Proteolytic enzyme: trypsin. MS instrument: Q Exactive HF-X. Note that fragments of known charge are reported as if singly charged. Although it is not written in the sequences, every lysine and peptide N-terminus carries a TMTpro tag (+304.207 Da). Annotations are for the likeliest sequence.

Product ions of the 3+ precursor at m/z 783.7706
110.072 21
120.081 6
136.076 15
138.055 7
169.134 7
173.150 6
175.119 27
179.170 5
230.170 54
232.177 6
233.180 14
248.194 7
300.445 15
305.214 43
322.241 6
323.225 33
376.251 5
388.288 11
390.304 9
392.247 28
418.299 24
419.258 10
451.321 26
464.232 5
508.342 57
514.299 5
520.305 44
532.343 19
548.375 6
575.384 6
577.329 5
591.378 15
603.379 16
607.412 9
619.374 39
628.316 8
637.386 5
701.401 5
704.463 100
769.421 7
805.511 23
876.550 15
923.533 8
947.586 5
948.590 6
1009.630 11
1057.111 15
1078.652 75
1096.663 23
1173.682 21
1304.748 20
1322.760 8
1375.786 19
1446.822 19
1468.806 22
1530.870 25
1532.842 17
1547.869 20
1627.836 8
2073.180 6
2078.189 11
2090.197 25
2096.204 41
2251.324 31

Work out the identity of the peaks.
y1 +K at 451.321, y2 +G at 508.342, y3 +V at 607.412, y4 +P at 704.463, y5 +T at 805.511, y6 +A at 876.550, y7 +A at 947.586, y9 +PE at 1173.682, b1 +N at 419.258, b3 +GT at 577.329, b4 +K at 1009.630, b5-98 at 1078.652, b7-98 at 1304.748, b8-98 at 1375.786, b9-98 at 1446.822, b10-98 at 1547.869, b10-18 at 1627.836, GTK internal at 591.378, tag ion at 305.214, y7 13C at 948.590

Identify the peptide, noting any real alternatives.
NGTKS(ph)PEAATPVGK
Posterior probability: 98%

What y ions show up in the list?
y1, y2, y3, y4, y5, y6, y7 and y9.

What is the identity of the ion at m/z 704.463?
Ion y4 is the peak at m/z 704.463: the last 4 residues (PVGK), charge 1+.